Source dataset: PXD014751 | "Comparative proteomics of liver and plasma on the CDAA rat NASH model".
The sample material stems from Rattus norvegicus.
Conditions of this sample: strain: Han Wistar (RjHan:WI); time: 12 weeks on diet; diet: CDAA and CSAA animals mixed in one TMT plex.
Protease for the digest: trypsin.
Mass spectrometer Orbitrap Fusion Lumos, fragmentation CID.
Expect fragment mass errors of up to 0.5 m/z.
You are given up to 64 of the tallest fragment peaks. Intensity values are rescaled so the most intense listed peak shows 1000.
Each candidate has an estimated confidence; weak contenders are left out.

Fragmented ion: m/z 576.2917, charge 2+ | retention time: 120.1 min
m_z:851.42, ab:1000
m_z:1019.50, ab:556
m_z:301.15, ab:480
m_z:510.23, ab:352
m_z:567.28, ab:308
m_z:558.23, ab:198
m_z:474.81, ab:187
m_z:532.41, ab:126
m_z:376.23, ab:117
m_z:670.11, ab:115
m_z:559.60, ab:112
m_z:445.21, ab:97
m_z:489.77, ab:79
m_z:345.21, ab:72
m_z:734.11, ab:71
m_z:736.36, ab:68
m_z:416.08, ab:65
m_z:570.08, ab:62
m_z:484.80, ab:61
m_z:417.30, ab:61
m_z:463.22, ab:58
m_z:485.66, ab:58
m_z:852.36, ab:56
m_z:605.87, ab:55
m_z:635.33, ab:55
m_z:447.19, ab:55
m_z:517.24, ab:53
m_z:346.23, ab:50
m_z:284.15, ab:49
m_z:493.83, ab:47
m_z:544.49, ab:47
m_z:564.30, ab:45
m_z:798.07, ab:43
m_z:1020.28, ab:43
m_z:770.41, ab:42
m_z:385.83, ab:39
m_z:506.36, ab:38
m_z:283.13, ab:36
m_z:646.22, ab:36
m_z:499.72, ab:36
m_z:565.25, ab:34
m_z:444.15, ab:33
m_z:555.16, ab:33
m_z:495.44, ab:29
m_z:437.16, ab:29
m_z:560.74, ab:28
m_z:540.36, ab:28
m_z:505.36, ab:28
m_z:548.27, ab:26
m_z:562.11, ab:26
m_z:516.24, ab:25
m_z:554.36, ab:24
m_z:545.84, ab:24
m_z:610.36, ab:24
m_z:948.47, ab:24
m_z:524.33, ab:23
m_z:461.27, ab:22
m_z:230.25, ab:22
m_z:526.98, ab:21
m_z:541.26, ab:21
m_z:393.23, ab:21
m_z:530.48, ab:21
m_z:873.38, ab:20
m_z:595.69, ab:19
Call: (+229.16)-YIETDPAN
Probability correct: 0.99
Close rivals: none
Mods: a TMT 6/10/11-plex tag on the N-terminus
Error: -1.8 ppm
Intensity explained: 50%
Cleavages seen: 7 of 7
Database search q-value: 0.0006
Neutral mass: 1150.569 Da
Order not fixed by the main ion series: none
Marked peaks: y3 +PAN at 301.15, y4 +D at 416.08, y5 +T at 517.24, y6 +E at 646.22, b1 +(+229.16)-Y at 393.23, b2 +I at 506.36, b3 +E at 635.33, b4 +T at 736.36, b5 +D at 851.42, b6 +P at 948.47, b7 +A at 1019.50, y3-H2O at 283.13, y3-NH3 at 284.15, precursor-H2O²⁺ at 567.28, b5 M+1 at 852.36